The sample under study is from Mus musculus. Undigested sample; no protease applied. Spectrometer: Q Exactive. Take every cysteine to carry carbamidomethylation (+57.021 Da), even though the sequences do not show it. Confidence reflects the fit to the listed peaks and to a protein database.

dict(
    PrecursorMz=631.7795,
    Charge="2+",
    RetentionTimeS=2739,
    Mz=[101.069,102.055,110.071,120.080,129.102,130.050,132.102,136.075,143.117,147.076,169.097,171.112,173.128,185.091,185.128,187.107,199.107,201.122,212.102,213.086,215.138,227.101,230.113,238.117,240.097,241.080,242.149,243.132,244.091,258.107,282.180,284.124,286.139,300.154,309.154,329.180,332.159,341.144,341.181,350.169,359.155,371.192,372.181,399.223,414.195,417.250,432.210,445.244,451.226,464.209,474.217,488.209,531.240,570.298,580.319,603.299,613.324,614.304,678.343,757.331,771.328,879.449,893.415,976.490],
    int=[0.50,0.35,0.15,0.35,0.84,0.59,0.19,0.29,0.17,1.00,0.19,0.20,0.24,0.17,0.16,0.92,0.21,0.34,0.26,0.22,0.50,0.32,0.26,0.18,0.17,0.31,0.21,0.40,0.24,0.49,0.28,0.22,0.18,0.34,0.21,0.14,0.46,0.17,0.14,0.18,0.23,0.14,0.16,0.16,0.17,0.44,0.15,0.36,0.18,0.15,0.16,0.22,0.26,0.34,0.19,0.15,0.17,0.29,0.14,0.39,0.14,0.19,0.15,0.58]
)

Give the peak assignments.
* 147.076 = y1
* 474.217 = y4
* 531.240 = y5
* 757.331 = y7
* 230.113 = b2
* 359.155 = b3
* 130.050 = y1-NH3
* 258.107 = y2-H2O
* 212.102 = b2-H2O
* 213.086 = b2-NH3
* 341.144 = b3-H2O
* 488.209 = b4-H2O
* 771.328 = b7-H2O
* 101.069 = a1
* 284.124 = internal-PEG
* 102.055 = immonium E
* 120.080 = immonium F

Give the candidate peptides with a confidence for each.
1) QTEFPEGPTEQ: near certain

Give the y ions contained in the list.
y1, y4, y5 and y7.

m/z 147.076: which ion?
mz=147.076; ion=y1; description=the last residue (Q), charge 1+

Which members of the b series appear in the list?
b2 and b3.

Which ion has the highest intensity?
m/z 147.076 is identified as y1, representing the last residue (Q), charge 1+.